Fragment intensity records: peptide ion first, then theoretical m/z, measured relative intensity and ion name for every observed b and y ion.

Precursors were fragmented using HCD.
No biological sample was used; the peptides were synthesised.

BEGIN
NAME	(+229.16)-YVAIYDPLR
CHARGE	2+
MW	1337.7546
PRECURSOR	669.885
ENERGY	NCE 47
        m/z intensidade  atribuição
===================================
    175.119         970          y1
    288.203          50          y2
    385.256        1000          y3
    393.234         480          b1
    492.302         260          b2
    563.339         290          b3
    676.423          70          b4
    954.513          30          b6
END

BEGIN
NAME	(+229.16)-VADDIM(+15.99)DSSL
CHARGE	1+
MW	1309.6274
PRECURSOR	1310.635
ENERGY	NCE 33
        m/z intensidade  atribuição
===================================
    329.239         270          b1
    400.276         160          b2
    515.303         420          b3
    630.330        1000          b4
    743.414         330          b5
    890.449          40          b6
   1005.476         110          b7
   1092.508          30          b8
   1179.540          20          b9
END

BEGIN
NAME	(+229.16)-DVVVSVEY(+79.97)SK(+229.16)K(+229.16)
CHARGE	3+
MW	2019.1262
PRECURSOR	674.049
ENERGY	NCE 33
        m/z intensidade  atribuição
===================================
    345.197         770          b1
    367.270         130        y2^2
    376.276         560          y1
    410.786         210        y3^2
    444.266         590          b2
    532.301         760        y4^2
    543.334         670          b3
    596.823         330        y5^2
    642.402         360          b4
    646.357         360        y6^2
    689.873        1000        y7^2
    729.434         280          b5
    733.534          40          y2
    739.407         640        y8^2
    788.941         440        y9^2
    820.566          60          y3
    822.936         200       b10^2
    828.503          90          b6
    838.475         350       y10^2
    957.545         180          b7
   1063.595          40          y4
   1192.638          40          y5
   1378.738          50          y7
END

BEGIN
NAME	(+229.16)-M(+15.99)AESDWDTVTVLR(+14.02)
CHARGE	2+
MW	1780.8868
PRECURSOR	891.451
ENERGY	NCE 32
        m/z intensidade  atribuição
===================================
    189.135         860          y1
    302.219          50          y2
    377.206         340          b1
    448.243         120          b2
    502.335          70          y4
    577.285         170          b3
    601.403          70          y5
    664.317          60          b4
    702.451        1000          y6
    779.344         300          b5
    817.478         130          y7
    965.424          70          b6
   1003.557         660          y8
   1080.451         320          b7
   1118.584         150          y9
   1181.498         100          b8
   1205.616         340         y10
   1280.567          50          b9
   1334.659         160         y11
   1405.696         340         y12
   1593.767          60         b12
END

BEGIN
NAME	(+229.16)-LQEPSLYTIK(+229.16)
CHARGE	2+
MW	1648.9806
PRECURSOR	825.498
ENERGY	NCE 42
        m/z intensidade  atribuição
===================================
    343.254        1000          b1
    376.276         870          y1
    471.313         920          b2
    489.360         360          y2
    590.407         360          y3
    600.355         690          b3
    697.408          70          b4
    753.471         230          y4
    784.440         220          b5
    866.555          60          y5
    897.524         180          b6
    953.587          30          y6
   1050.640         220          y7
   1060.588          80          b7
   1161.635          50          b8
   1179.682          20          y8
   1307.741          20          y9
END

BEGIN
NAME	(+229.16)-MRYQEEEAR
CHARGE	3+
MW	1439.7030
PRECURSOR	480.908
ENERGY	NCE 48
        m/z intensidade  atribuição
===================================
    175.119        1000          y1
    246.156         800          y2
    259.160         130        b2^2
    361.211         290          b1
    375.199         170          y3
    404.720          90        b4^2
    469.242         130        b5^2
    504.241         200          y4
    533.763         130        b6^2
    598.284          60        b7^2
    633.284         130          y5
    680.375         110          b3
    761.342          70          y6
    924.406          90          y7
END

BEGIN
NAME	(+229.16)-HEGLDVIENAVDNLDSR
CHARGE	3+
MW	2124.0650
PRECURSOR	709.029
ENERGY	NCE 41
        m/z intensidade  atribuição
===================================
    175.119          70          y1
    248.639          30        b2^2
    262.151         460          y2
    277.150         120        b3^2
    333.692          50        b4^2
    367.229         140          b1
    377.178          40          y3
    391.206        1000        b5^2
    440.740         140        b6^2
    490.262          20          y4
    496.272         100          b2
    497.282          30        b7^2
    553.293         140          b3
    561.803          20        b8^2
    604.305         210          y5
    666.377          80          b4
    719.332         140          y6
    781.404         640          b5
    818.400         110          y7
    880.473         190          b6
    889.437          50          y8
    993.557          30          b7
   1003.480          70          y9
   1122.599          10          b8
   1132.523          50         y10
   1245.607          10         y11
END

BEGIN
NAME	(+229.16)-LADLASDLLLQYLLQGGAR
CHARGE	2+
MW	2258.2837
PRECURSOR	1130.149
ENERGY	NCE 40
        m/z intensidade  atribuição
===================================
    175.119         370          y1
    343.254         690          b1
    360.199          90          y4
    414.291         320          b2
    488.258         100          y5
    529.318         910          b3
    601.342         110          y6
    642.402        1000          b4
    713.440         170          b5
    714.426         140          y7
    800.472          50          b6
    915.498         520          b7
   1005.548          80          y9
   1028.583         200          b8
   1118.632          90         y10
   1141.667         190          b9
   1231.716          90         y11
   1344.800         360         y12
   1382.809          70         b11
   1546.859         120         y14
   1617.896         130         y15
   1730.980         150         y16
   1917.044          80         y18
END

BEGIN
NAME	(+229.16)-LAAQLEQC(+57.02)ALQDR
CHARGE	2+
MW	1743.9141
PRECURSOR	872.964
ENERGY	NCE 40
        m/z intensidade  atribuição
===================================
    175.119        1000          y1
    290.146          90          y2
    343.254         860          b1
    414.291         640          b2
    418.204          80          y3
    485.328         460          b3
    531.289          90          y4
    613.387         750          b4
    726.471         280          b5
    762.356          80          y6
    855.514         280          b6
    890.415         170          y7
    983.572         110          b7
   1019.457          90          y8
   1132.542          80          y9
   1143.603          60          b8
   1260.600          40         y10
   1331.637         100         y11
   1402.674         130         y12
END

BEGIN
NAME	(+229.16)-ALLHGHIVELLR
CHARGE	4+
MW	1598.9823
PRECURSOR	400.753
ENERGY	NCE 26
        m/z intensidade  atribuição
===================================
    175.119         100          y1
    286.843          40        b6^3
    288.203         100          y2
    301.207          70          b1
    315.203          60        y5^2
    324.538          20        b7^3
    332.721          20        b4^2
    357.561          20        b8^3
    358.545          30        y9^3
    361.232          20        b5^2
    400.575          50        b9^3
    401.287         300          y3
    414.291         170          b2
    429.761        1000        b6^2
    440.274          10        y7^2
    468.785          50        y8^2
    486.303         370        b7^2
    527.375         100          b3
    530.330         710          y4
    535.837          50        b8^2
    537.314         110        y9^2
    600.359          70        b9^2
    629.398         180          y5
    664.434          50          b4
    721.456         120          b5
    742.482          30          y6
    858.515          10          b6
    879.541          20          y7
END

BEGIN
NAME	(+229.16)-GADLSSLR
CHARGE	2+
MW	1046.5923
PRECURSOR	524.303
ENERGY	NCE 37
        m/z intensidade  atribuição
===================================
    175.119         910          y1
    287.192          70          b1
    288.203          80          y2
    375.235          50          y3
    462.267          60          y4
    473.256        1000          b3
    575.351         790          y5
    586.340         220          b4
    673.372         250          b5
    690.378          50          y6
    760.404         360          b6
    761.415         120          y7
    873.488         120          b7
END

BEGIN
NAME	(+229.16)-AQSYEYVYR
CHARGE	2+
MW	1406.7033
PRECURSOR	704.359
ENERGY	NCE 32
        m/z intensidade  atribuição
===================================
    175.119         790          y1
    301.207         400          b1
    338.182          80          y2
    429.266         210          b2
    516.298         180          b3
    600.314         340          y4
    679.361         180          b4
    808.404        1000          b5
    892.420         110          y6
    971.467         860          b6
    979.452         200          y7
   1070.536         490          b7
   1107.510         280          y8
END

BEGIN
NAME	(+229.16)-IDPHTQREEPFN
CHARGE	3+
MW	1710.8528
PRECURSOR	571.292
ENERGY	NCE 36
        m/z intensidade  atribuição
===================================
    133.061          90          y1
    280.129          20          y2
    343.254          60          b1
    346.700          10        b4^2
    377.182          60          y3
    458.281        1000          b2
    555.334          30          b3
    579.270          40        y9^2
    627.797          40       y10^2
    668.346          40        b9^2
    716.873          10       b10^2
    919.427          10          y7
   1020.474          50          y8
END

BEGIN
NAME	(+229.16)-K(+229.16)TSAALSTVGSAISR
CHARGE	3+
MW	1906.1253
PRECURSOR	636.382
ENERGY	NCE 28
        m/z intensidade  atribuição
===================================
    175.119         220          y1
    262.151          50          y2
    294.218         110        b1^2
    344.742          70        b2^2
    388.258         240        b3^2
    423.776         420        b4^2
    446.272          60          y4
    459.295         960        b5^2
    515.837        1000        b6^2
    533.304          90          y5
    559.353         740        b7^2
    590.326         810          y6
    609.877         650        b8^2
    659.411         440        b9^2
    687.922         240       b10^2
    689.394         340          y7
    731.438         150       b11^2
    766.956         170       b12^2
    790.442         360          y8
    823.498         130       b13^2
    867.014         110       b14^2
    877.474         780          y9
    990.558         190         y10
   1061.595         130         y11
END